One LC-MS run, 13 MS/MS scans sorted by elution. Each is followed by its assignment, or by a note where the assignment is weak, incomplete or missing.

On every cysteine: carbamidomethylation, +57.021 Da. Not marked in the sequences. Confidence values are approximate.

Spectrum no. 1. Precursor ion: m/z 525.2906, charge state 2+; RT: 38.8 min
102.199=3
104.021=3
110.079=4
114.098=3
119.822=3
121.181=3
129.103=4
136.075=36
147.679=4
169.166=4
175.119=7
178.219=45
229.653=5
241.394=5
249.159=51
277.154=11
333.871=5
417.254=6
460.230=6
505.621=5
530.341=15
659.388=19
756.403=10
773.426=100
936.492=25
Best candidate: LYNELK[+114.0429]R [firm, 99%]
Backbone bonds with an ion: 6 of 6
Protein's organism: Homo sapiens
Residues the ladder does not order: none
Peak annotations:
136.075 imm(Y)
175.119 y1
249.159 a2
277.154 b2
417.254 y2
460.230 y6-NH3 2+
530.341 y3
659.388 y4
756.403 y5-NH3
773.426 y5
936.492 y6

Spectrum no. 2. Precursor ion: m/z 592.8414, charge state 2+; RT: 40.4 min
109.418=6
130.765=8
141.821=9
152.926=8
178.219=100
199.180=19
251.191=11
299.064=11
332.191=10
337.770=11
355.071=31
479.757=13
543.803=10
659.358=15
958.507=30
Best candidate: ILGK[+114.0429]QENIR [good, 90%]
Backbone bonds with an ion: 2 of 8
Protein's organism: Homo sapiens
Residues the ladder does not order: G3-K4, Q5-R9
Peak annotations:
199.180 a2
479.757 y7 2+
659.358 y5
958.507 y7

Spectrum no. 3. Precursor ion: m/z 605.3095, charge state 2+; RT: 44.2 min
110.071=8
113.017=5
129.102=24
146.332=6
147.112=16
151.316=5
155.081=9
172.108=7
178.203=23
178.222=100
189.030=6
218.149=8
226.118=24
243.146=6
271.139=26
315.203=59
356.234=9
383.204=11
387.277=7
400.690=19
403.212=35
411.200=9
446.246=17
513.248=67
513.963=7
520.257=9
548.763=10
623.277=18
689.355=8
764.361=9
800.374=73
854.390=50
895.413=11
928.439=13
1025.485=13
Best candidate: LK[+114.0429]NYMMPAK [firm, 99%]
Backbone bonds with an ion: 6 of 8
Protein's organism: Homo sapiens
Residues the ladder does not order: N3-M5
Peak annotations:
129.102 y1-H2O
147.112 y1
218.149 y2
315.203 y3
356.234 b2
446.246 y4
548.763 y8 2+
764.361 b5
854.390 y7
895.413 b6
Looks chimeric with: GGAPGAPQGDPMR, charge 2, m/z 605.79; its peaks: y3 403.212, b6 411.200, y7 800.374, y10 1025.485

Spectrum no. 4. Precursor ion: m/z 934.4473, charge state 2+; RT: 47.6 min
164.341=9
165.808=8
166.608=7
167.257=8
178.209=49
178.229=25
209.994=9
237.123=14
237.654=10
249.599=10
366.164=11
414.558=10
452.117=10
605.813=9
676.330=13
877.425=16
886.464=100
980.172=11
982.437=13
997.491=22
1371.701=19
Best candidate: TYTMDK[+114.0429]QPLNTGEQK [good, 90%]
Backbone bonds with an ion: 4 of 14
Protein's organism: Homo sapiens
Residues the ladder does not order: T1-T3, D5-Q7, P8-L9, N10-K15
Peak annotations:
237.123 a2
366.164 b3
676.330 y6
886.464 y8
982.437 b7
997.491 y9-NH3
1371.701 y11

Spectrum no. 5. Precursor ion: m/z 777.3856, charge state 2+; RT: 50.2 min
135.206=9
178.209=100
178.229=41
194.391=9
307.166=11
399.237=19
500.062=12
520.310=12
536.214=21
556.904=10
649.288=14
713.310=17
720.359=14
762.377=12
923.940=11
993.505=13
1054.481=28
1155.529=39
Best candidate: VGK[+114.0429]TYELLNCDK [good, 90%]
Backbone bonds with an ion: 5 of 11
Protein's organism: Homo sapiens
Residues the ladder does not order: V1-K3, Y5-E6, N9-K12
Peak annotations:
399.237 b3
536.214 y4
649.288 y5
762.377 y6
1054.481 y8
1155.529 y9

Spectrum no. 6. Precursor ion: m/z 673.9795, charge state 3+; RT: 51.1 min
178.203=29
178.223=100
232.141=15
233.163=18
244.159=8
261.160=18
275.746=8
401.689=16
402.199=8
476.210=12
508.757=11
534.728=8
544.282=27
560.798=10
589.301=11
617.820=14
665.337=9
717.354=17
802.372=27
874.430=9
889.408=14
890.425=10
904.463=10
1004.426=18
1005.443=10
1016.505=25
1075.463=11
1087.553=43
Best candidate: TEK[+114.0429]SGSIGAADSPENWEK [good, 90%]
Backbone bonds with an ion: 5 of 17
Protein's organism: Homo sapiens
Residues the ladder does not order: T1-G8, P13-K18
Peak annotations:
401.689 y6 2+
508.757 b10 2+
802.372 y6
874.430 b8
889.408 y7
1004.426 y8
1016.505 b10
1075.463 y9

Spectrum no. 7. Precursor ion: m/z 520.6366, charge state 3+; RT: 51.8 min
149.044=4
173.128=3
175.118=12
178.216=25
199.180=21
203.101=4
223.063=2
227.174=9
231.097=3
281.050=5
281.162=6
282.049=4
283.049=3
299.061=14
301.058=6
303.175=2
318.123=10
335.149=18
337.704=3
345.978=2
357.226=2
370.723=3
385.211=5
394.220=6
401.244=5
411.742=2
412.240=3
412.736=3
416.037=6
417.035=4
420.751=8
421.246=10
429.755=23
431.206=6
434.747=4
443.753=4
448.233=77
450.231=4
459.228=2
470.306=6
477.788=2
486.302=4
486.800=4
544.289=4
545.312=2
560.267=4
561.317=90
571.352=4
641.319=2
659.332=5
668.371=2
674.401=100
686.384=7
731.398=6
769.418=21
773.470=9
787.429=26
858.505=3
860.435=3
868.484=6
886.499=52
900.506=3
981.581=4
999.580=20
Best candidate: KVK[+114.0429]TDTVLILCR [good, 85%]; K[+114.0429]VKTDTVLILCR [speculative, 15%]
Backbone bonds with an ion: 9 of 11
Protein's organism: Homo sapiens
Residues the ladder does not order: K1-K3
Peak annotations, assuming the first:
175.118 y1
199.180 internal LI-CO
227.174 internal LI
281.162 y4 2+
318.123 y2-NH3
335.149 y2
337.704 y5 2+
385.211 b6-H2O 2+
394.220 b6 2+
431.206 y3-NH3
434.747 b7-H2O 2+
443.753 b7 2+
448.233 y3
470.306 b3
544.289 y4-NH3
560.267 internal K[+114.0429]TDT
561.317 y4
571.352 b4
668.371 b5-H2O
674.401 y5
686.384 b5
769.418 b6-H2O
773.470 y6
787.429 b6
858.505 a7
868.484 b7-H2O
886.499 b7
999.580 b8

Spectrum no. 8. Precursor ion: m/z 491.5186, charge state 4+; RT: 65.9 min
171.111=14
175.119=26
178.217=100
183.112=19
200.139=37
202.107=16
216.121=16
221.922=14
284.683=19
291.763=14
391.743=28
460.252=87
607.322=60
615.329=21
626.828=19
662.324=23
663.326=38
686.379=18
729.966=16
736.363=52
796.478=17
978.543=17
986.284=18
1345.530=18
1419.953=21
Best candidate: NLLHHILSGK[+114.0429]EFGVER [good, 90%]
Backbone bonds with an ion: 5 of 15
Residues the ladder does not order: N1-H5, I6-K10, G13-E15
Peak annotations:
175.119 y1
200.139 a2
460.252 y4
607.322 y5
615.329 b5
736.363 y6

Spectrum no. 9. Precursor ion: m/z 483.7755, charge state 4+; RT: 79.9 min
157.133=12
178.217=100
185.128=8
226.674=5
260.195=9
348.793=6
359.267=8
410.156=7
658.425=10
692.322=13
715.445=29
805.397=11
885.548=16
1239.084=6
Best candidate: IATEKDFLEAVNK[+114.0429]VIK [good, 90%]
Backbone bonds with an ion: 6 of 15
Protein's organism: Homo sapiens
Residues the ladder does not order: I1-A2, T3-F7, L8-E9, A10-V11, N12-K13, I15-K16
Peak annotations:
157.133 a2
185.128 b2
260.195 y2
359.267 y3
715.445 y5
805.397 b7
885.548 y7

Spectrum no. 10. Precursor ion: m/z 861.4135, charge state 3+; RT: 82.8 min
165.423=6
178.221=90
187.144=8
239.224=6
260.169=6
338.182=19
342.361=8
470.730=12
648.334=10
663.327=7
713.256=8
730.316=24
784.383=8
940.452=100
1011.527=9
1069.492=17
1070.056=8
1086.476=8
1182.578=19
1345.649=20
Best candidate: LTGTAIDCYK[+114.0429]YLEPLYNDYR [good, 90%]
Backbone bonds with an ion: 6 of 19
Protein's organism: Homo sapiens
Residues the ladder does not order: L1-K10, P14-L15, Y16-D18, Y19-R20
Peak annotations:
187.144 a2
338.182 y2
470.730 y7 2+
648.334 internal K[+114.0429]YLE
730.316 y5
940.452 y7
1069.492 y8
1182.578 y9
1345.649 y10

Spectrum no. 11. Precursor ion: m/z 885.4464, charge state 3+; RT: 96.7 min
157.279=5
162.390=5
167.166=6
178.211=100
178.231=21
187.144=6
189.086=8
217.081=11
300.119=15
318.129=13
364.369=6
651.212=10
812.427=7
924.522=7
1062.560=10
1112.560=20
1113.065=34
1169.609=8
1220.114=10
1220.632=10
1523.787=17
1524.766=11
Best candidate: SETITEEELVGLMNKFVEDTK[+114.0429]K [speculative, 35%]; SETITEEELVGLMNK[+114.0429]FVEDTKK [speculative, 20%]; something unlisted [tentative, 45%]
Peak annotations, assuming the first:
189.086 a2
217.081 b2
300.119 b3-H2O
318.129 b3
1112.560 y18 2+
1113.065 y18 2+ M+1
1523.787 y12

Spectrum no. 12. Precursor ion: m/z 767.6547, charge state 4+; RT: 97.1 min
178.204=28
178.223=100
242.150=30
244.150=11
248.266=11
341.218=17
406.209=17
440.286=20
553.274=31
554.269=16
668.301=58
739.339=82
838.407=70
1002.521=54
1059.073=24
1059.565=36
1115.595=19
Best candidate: LQVVAK[+114.0429]DIADTYKVETDIIVADFSSGR [tentative, 50%]; LQVVAKDIADTYK[+114.0429]VETDIIVADFSSGR [tentative, 40%]
Protein's organism: Homo sapiens
Peak annotations, assuming the first:
242.150 b2
341.218 b3
406.209 y4
440.286 b4
553.274 y5
668.301 y6
739.339 y7
838.407 y8
1002.521 b17 2+
1059.073 b18 2+
1115.595 b19 2+

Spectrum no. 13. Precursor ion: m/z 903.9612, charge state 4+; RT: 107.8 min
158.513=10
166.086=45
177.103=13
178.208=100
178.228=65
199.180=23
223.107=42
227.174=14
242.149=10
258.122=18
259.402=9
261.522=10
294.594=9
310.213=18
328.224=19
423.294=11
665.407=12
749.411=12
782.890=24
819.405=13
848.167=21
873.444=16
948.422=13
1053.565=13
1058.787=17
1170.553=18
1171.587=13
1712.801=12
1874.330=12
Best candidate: IITITGTQDQIQNAQYLLQNSVK[+114.0429]QYADVEGF [tentative, 60%]; something unlisted [tentative, 40%]
Peak annotations:
166.086 y1
199.180 a2
223.107 y2
227.174 b2
310.213 b3-H2O
328.224 b3
423.294 b4-H2O
1053.565 b10-H2O
1170.553 y9

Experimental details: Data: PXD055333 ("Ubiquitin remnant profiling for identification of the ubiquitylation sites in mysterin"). The analysed material came from Homo sapiens. Cleavage enzyme: trypsin. Spectra from Orbitrap Fusion Lumos, fragmentation method HCD.